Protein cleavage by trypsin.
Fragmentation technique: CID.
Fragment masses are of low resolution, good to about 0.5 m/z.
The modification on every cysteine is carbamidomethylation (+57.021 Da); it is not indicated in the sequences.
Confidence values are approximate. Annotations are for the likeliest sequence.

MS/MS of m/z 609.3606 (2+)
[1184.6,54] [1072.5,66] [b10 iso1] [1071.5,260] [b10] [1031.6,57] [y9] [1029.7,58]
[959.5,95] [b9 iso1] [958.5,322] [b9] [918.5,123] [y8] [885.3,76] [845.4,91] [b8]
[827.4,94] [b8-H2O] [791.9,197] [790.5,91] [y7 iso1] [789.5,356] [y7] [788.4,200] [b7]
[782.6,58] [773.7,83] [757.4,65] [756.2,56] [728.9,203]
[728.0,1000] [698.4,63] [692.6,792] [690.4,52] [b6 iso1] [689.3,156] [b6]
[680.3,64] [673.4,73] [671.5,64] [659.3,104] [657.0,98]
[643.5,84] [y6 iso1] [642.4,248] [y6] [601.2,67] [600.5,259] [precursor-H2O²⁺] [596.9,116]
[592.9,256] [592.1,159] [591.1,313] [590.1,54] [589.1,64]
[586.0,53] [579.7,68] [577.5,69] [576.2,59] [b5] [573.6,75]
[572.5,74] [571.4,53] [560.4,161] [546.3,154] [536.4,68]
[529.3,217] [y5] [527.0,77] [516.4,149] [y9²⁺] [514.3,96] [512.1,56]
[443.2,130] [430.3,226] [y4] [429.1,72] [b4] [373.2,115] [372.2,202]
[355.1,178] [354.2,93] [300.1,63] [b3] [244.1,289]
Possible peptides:
- ADLEFLVGLLK, 0.99
Modified residues: none; Chemical formula: C58H96N12O16; Error: -0.1 ppm; Matched intensity: 35%; Backbone bonds with an ion: 9 of 10; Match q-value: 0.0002